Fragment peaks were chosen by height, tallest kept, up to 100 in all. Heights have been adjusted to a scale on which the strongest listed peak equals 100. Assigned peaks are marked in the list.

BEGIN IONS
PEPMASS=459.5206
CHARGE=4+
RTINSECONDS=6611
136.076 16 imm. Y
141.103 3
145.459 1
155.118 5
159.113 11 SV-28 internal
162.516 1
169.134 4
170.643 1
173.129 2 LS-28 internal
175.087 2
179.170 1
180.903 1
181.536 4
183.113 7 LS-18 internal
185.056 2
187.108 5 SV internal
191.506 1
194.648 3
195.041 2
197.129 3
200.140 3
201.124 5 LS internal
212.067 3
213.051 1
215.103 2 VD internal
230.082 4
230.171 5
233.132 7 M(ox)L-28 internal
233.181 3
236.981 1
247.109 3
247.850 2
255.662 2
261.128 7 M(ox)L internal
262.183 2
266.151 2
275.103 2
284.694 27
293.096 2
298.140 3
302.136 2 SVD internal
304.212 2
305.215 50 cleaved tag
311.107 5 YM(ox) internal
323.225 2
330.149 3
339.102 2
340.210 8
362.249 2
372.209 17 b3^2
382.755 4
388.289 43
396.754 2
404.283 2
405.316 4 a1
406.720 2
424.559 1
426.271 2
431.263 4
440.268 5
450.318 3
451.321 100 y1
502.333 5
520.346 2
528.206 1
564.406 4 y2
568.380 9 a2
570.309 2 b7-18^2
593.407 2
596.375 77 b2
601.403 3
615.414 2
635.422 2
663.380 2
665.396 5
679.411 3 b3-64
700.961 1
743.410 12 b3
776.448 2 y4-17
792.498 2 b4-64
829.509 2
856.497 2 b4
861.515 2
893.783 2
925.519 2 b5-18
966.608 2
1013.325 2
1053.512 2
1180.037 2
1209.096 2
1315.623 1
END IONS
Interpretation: K(tmtpro)YM(ox)LSVDNLK(tmtpro)
Conf.: low, 50%
Lower-ranked matches: other (low, 50%)
Neutral mass: 1834.053 Da

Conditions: Sample origin: Mus musculus. The sample: strain: Ts65Dn x B6C3F1 offspring; material: cerebral cortex synaptic fraction; extract: Triton-insoluble synaptic fraction. For digestion, trypsin was used. Measured on Orbitrap Fusion.